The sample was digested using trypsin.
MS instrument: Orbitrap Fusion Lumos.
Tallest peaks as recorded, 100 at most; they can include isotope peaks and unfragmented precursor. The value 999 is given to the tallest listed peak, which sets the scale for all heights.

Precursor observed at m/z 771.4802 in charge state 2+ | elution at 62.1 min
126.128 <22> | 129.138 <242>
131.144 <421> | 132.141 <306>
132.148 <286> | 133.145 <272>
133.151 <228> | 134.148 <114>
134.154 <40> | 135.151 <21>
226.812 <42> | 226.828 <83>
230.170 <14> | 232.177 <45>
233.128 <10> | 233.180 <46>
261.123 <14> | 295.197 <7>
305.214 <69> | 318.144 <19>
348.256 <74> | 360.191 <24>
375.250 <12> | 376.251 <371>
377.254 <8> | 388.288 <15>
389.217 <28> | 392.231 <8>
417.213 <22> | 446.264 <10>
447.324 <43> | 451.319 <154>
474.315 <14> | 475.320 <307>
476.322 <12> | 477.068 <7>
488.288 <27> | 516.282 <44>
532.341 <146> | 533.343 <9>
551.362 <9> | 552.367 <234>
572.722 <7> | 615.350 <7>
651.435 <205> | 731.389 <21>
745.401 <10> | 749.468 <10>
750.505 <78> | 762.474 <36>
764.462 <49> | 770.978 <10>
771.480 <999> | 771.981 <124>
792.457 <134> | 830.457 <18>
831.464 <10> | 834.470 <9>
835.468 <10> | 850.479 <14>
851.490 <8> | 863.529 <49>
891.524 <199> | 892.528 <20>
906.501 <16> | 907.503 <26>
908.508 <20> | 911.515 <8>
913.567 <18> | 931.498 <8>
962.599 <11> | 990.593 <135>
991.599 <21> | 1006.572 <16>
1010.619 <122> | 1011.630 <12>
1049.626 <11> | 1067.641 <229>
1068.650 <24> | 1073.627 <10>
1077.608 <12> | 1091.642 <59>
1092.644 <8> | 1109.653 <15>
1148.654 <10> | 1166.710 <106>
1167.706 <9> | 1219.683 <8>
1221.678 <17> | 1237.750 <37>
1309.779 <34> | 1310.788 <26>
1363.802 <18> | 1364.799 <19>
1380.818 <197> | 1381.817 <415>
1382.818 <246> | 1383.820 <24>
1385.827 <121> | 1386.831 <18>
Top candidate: (+304.21)-AVGPYVVTK(+304.21) (99%)
Modifications: a TMTpro tag on the N-terminus and a TMTpro tag on K9; Molecular formula: C60[13C]14H122N12[15N]4O18; Calculated monoisotopic mass: 1540.9474 Da; Explained intensity: 77%; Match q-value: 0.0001; Observed mass: 1540.946 Da; Order not fixed by the main ion series: none
Marked peaks: 126.128 (reporter) | 129.138 (reporter) | 131.144 (reporter) | 132.141 (reporter) | 132.148 (reporter) | 133.145 (reporter) | 133.151 (reporter) | 134.148 (reporter) | 134.154 (reporter) | 135.151 (reporter) | 233.128 (internal PY-CO) | 261.123 (internal PY) | 305.214 (cleaved tag) | 318.144 (internal GPY) | 348.256 (a1) | 360.191 (internal PYV) | 376.251 (b1) | 377.254 (b1 iso1) | 417.213 (internal VGPY) | 447.324 (a2) | 451.319 (y1) | 475.320 (b2) | 476.322 (b2 iso1) | 532.341 (b3) | 533.343 (b3 iso1) | 552.367 (y2) | 651.435 (y3) | 750.505 (y4) | 762.474 (p-H2O^2+) | 764.462 (a5) | 771.480 (p^2+) | 771.981 (p^2+ iso1) | 792.457 (b5) | 863.529 (a6) | 891.524 (b6) | 892.528 (b6 iso1) | 913.567 (y5) | 962.599 (a7) | 990.593 (b7) | 991.599 (b7 iso1) | 1010.619 (y6) | 1011.630 (y6 iso1) | 1049.626 (y7-H2O) | 1067.641 (y7) | 1068.650 (y7 iso1) | 1073.627 (b8-H2O) | 1091.642 (b8) | 1092.644 (b8 iso1) | 1166.710 (y8) | 1167.706 (y8 iso1)